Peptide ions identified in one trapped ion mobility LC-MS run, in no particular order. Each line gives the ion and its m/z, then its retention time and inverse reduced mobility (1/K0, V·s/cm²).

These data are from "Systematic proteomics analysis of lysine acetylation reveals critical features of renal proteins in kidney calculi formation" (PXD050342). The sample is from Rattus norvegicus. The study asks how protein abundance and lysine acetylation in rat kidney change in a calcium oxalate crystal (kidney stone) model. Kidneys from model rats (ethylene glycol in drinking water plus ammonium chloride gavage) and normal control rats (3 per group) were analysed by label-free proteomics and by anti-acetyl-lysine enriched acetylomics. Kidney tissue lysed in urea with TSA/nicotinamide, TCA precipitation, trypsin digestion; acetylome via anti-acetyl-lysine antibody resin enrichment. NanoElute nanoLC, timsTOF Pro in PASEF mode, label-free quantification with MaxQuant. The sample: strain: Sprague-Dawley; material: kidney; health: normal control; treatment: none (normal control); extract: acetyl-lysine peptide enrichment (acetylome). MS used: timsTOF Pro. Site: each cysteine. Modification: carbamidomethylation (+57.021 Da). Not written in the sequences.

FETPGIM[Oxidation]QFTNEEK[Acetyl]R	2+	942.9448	37.4	1.131
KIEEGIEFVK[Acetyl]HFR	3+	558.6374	36.4	0.867
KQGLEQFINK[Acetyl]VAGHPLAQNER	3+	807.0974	42.2	1.023
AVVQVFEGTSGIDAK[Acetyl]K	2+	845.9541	36.9	1.094
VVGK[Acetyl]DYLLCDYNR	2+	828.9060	38.7	1.073
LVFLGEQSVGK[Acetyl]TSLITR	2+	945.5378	49.9	1.191
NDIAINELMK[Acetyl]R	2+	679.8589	39.3	0.982
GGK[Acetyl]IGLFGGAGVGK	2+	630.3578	38.0	0.961
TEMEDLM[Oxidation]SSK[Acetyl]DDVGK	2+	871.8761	23.6	1.096
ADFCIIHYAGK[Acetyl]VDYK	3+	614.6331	40.6	0.870
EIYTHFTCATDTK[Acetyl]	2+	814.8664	28.1	1.055
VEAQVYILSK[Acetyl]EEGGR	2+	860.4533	37.4	1.071
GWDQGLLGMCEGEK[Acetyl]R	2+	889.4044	42.8	1.096
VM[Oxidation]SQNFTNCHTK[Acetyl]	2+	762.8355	12.5	1.015
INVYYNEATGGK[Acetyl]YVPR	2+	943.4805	34.0	1.143
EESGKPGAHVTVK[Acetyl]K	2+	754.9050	7.9	1.032
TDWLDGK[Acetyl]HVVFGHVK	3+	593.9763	39.6	0.874
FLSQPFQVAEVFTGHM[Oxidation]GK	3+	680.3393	49.8	0.953
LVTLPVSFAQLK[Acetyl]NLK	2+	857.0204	53.7	1.136
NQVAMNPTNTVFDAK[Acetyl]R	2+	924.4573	34.6	1.128
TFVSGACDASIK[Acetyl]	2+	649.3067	31.8	0.936
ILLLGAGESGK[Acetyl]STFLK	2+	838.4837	50.4	1.111
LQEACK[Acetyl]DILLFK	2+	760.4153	47.2	1.058
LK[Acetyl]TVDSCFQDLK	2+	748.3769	33.7	1.039
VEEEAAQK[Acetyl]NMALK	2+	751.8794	19.9	1.010
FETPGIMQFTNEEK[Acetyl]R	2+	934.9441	44.4	1.128
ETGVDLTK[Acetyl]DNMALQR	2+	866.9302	33.1	1.099
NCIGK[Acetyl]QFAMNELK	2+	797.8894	38.0	1.072
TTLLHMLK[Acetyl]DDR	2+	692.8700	38.1	1.008
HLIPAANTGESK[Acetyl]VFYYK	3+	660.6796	35.2	0.966
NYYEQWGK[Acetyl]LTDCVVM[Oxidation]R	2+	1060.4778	46.6	1.196
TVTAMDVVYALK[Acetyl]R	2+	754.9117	52.4	1.104
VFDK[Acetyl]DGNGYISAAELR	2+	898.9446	38.9	1.120
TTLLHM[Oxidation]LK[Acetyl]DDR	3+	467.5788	28.5	0.782
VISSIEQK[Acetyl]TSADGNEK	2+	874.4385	20.0	1.102
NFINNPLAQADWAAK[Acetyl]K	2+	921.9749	47.9	1.173
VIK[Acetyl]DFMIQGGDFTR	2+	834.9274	46.5	1.078
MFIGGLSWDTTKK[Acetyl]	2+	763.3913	48.5	1.045
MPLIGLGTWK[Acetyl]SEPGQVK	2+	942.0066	51.1	1.144
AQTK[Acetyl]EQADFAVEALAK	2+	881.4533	38.7	1.144
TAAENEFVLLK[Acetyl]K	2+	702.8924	40.3	0.992